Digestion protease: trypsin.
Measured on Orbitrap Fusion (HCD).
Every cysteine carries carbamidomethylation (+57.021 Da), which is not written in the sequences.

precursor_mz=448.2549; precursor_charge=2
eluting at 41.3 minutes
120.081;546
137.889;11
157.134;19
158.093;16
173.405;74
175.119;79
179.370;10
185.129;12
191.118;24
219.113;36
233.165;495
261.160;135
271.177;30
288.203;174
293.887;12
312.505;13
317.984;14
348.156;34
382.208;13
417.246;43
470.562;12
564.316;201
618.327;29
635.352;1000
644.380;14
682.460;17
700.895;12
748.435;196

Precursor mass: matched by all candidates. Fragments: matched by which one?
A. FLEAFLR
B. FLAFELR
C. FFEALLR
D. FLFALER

Option B. Matched b and y ions stand at 5 for A, 7 for B, 3 for C and 5 for D.

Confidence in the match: 99%
Labelled peaks:
F immonium: 120.08
LA-CO internal: 157.13
y_1-NH3: 158.09
y_1: 175.12
LA internal: 185.13
AF-CO internal: 191.12
AF internal: 219.11
a_2: 233.17
b_2: 261.16
y_2-NH3: 271.18
y_2: 288.20
AFE internal: 348.16
y_3: 417.25
y_4: 564.32
y_5-NH3: 618.33
y_5: 635.35
y_6: 748.44